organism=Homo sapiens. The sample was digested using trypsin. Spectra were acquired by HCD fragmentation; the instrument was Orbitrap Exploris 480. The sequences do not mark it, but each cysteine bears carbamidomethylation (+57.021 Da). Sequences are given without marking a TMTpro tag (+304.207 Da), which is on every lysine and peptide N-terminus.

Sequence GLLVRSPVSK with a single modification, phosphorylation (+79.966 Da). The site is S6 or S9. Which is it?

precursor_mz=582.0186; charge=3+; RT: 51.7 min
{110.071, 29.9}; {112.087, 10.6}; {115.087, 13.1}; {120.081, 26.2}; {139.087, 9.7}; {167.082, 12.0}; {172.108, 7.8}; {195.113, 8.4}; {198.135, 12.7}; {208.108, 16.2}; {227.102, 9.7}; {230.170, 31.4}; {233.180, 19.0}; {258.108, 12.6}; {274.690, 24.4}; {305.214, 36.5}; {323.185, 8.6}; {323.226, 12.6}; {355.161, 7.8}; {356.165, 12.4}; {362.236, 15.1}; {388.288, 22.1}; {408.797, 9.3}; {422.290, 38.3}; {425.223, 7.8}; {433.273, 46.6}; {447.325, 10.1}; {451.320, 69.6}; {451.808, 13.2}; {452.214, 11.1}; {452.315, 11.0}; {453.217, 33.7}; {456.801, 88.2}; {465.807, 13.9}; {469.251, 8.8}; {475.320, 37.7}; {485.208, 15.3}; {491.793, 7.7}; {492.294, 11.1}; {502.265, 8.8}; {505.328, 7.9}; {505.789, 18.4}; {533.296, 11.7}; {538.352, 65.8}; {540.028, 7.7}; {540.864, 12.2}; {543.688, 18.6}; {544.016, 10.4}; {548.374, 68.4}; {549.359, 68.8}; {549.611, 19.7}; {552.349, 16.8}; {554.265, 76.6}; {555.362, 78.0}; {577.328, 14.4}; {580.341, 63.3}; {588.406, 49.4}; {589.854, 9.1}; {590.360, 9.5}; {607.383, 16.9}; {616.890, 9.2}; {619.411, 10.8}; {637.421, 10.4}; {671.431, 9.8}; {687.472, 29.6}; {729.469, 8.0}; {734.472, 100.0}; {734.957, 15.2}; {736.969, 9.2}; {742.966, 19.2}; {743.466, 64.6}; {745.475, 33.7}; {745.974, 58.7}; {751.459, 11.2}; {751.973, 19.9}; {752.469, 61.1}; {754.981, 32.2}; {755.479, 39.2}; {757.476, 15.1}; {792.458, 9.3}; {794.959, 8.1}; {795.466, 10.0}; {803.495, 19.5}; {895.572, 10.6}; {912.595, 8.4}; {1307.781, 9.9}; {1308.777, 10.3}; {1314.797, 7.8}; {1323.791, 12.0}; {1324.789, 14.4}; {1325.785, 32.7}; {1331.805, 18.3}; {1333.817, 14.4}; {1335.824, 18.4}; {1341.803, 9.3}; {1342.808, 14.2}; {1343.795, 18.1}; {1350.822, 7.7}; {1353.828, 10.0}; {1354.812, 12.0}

Supporting ion data: b6(2+) at 505.789, y2 at 538.352 and y4 at 734.472. Fit: S6, not S9. The modification sits at S6, so the peptide is GLLVRS(+79.97)PVSK.

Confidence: 0.99
Peaks accounted for: 451.320 [y1]; 538.352 [y2]; 637.421 [y3]; 734.472 [y4]; 362.236 [b1]; 475.320 [b2]; 588.406 [b3]; 687.472 [b4]; 422.290 [b5(2+)]; 505.789 [b6(2+)]; 619.411 [y3-18]; 803.495 [y5-98]; 912.595 [b6-98]; 456.801 [b6-98(2+)]; 505.328 [b7-98(2+)]; 447.325 [a2]; 549.359 [prec-98(3+)]; 112.087 [imm R-17]; 305.214 [tag ion]